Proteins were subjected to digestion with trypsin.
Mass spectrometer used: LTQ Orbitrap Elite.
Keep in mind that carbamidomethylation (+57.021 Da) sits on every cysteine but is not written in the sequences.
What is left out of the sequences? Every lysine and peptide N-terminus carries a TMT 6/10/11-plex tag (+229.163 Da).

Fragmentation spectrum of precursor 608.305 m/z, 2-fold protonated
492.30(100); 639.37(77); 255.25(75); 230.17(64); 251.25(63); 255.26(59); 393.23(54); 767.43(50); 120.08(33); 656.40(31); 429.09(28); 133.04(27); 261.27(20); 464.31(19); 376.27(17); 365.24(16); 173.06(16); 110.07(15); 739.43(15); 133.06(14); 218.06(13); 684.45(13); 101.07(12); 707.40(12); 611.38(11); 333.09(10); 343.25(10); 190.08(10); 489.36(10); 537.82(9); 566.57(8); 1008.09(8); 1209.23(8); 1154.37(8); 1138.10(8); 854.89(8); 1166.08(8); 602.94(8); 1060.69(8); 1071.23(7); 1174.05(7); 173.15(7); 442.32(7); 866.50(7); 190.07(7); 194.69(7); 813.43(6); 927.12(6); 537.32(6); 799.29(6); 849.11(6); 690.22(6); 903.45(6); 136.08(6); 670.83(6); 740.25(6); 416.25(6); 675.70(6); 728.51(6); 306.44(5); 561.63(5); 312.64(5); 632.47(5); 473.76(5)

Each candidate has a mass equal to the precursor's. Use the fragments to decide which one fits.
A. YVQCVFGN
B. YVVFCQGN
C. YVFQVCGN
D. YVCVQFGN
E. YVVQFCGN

(C)
b and y ions matched to peaks: 4 for A, 4 for B, 7 for C, 4 for D and 5 for E.

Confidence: 0.99
Assignments:
- b2, 492.30
- b3, 639.37
- whole tag, 230.17
- b1, 393.23
- b4, 767.43
- Imm-F, 120.08
- Imm-C(cam), 133.04
- a2, 464.31
- a1, 365.24
- y2-NH3, 173.06
- a4, 739.43
- y1, 133.06
- Imm-Q, 101.07
- a3, 611.38
- y3-NH3, 333.09
- y2, 190.08
- b5, 866.50
- Imm-Y, 136.08